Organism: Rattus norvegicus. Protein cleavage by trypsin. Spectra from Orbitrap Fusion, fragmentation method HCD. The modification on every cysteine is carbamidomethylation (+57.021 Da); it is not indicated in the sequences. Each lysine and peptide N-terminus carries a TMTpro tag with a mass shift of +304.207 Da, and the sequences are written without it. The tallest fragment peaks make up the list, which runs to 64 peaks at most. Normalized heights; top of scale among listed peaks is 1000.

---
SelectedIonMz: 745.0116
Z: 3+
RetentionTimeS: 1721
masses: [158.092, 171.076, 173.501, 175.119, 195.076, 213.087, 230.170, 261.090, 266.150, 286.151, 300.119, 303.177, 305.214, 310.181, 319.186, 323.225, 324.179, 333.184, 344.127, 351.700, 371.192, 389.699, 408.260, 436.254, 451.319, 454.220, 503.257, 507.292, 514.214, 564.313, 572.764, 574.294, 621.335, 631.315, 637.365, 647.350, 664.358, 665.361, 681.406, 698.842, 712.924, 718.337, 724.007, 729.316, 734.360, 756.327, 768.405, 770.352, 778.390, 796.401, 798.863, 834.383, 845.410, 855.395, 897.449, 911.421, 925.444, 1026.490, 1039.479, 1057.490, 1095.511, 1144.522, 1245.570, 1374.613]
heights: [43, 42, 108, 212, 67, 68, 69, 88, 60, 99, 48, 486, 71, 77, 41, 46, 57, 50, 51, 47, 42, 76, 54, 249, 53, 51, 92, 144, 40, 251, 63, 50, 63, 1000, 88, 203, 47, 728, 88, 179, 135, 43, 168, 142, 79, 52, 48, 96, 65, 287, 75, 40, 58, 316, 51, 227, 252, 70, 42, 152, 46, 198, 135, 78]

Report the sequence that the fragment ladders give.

In neutral form, the 3+ precursor at m/z 745.0116 has a mass of 2232.013 Da.

y ions read from the C-terminal end; the starting point is water plus a proton (19.018):
y1 175.119: +156.101 = R
y2 303.177: +128.058 = Q
y4 503.257: +200.080 = possibly A + E (order not shown)
y5 574.294: +71.037 = A
y6 631.315: +57.021 = G
Remaining mass between the last y ion and MH+: 1601.71 = a gap (residues unknown)

The b ions, taken from the N-terminus, build up from a proton (1.007):
b1 436.254: +435.247 = M with the terminal +304.21
b2 507.292: +71.038 = A
b3 564.313: +57.021 = G
b4 665.361: +101.048 = T
b5 796.401: +131.040 = M
b6 925.444: +129.043 = E
b7 1026.490: +101.046 = T

Across the two ladders, b 1026.490 to the complement of y 631.315: 576.22 = a gap (residues unknown)

These singly charged ions give only part of the sequence: MAGTMET<576.22>GA<200.080>QR.

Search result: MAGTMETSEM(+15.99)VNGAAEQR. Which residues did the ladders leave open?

Gap 576.22 -> SEM(+15.99)VN (576.221)
Gap 200.080 -> AE (200.080)
Peptide mass: 2232.015 Da (calculated).

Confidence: 99%
Fragment annotation:
- 158.092: y_1-NH3
- 175.119: y_1
- 261.090: internal ME
- 286.151: y_2-NH3
- 303.177: y_2
- 305.214: intact tag
- 408.260: a_1
- 436.254: b_1
- 503.257: y_4
- 507.292: b_2
- 564.313: b_3
- 574.294: y_5
- 631.315: y_6
- 637.365: a_4
- 647.350: b_4-H2O
- 665.361: b_4
- 768.405: a_5
- 778.390: b_5-H2O
- 796.401: b_5
- 897.449: a_6
- 925.444: b_6
- 1026.490: b_7
- 1095.511: b_8-H2O